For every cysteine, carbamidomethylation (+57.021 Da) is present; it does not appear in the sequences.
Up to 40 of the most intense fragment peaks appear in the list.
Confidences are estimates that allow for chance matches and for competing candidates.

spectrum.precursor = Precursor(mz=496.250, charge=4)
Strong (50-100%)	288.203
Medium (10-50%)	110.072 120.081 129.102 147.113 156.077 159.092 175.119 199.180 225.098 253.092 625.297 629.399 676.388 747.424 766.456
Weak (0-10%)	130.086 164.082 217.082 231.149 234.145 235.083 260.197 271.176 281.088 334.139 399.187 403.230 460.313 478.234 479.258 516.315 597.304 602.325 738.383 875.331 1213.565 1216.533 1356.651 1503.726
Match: IIN[Deamidated]HFSEMNEHIIDIR (0.90)
Elemental formula: C87H136N24O27S; Monoisotopic mass: 1980.9727 Da; Explained intensity: 61%; Bond coverage: 8 of 15; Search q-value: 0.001; Order taken from the database: I1-H4, S6-E10
Matched peaks: 175.12 -> y1, 288.20 -> y2, 403.23 -> y3, 516.32 -> y4, 629.40 -> y5, 766.46 -> y6, 1356.65 -> y11, 1503.73 -> y12, 479.26 -> b4, 1216.53 -> b10, 271.18 -> y2-NH3, 199.18 -> a2, 217.08 -> int(SE), 225.10 -> int(N[Deamidated]H-CO), 253.09 -> int(N[Deamidated]H), 110.07 -> imm(H), 120.08 -> imm(F)

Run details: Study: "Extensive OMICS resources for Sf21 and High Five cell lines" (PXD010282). The study's record names Spodoptera frugiperda and Trichoplusia ni. The sample: strain: Sf21; material: cells; extract: tryptic peptides, high pH reversed-phase prefractionated; method: MaxQuant Andromeda peak list, HCD FTMS. Digestion of the proteins employed trypsin. Fragment peaks have been charge-reduced to 1+ wherever their charge could be determined.